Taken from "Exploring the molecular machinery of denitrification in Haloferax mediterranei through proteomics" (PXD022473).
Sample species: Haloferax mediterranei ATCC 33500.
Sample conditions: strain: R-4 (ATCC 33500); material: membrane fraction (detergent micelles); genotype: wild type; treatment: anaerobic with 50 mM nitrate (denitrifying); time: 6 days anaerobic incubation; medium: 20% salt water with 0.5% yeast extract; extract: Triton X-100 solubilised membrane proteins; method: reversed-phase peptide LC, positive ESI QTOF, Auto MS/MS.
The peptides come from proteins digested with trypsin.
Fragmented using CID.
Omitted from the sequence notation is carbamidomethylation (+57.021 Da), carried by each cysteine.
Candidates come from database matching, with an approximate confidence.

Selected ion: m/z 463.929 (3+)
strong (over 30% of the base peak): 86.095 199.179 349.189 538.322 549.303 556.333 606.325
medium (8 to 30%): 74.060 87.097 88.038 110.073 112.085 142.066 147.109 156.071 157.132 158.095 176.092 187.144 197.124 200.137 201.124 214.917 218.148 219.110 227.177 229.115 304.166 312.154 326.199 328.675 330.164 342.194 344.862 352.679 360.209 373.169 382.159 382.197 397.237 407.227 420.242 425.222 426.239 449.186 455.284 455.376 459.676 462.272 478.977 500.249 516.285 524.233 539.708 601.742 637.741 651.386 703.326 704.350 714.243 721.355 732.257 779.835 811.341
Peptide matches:
* LLDITLDGSIMAK [firm, 99%]
PTMs: none; Formula: C61H108N14O20S; Intensity explained: 51%; Bond coverage: 10 of 12; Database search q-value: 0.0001; Source protein: AIM24 family protein (HFX_1448, I3R4J6); Location: 26-38; Taxon: Haloferax mediterranei; Observed mass: 1388.765 Da
Labelled peaks: y1^2 74.060, immonium L/I 86.095, immonium L/I iso1 87.097, immonium D 88.038, a2 199.179, y2-H2O 200.137, y2-NH3 201.124, y2 218.148, b2 227.177, int(LD) 229.115, int(DIT-H2O) 312.154, int(DIT) 330.164, y3 349.189, int(LDGS) 373.169, b4 455.284, y4 462.272, b5-H2O 538.322, y5 549.303, b5 556.333, y6 606.325, y7 721.355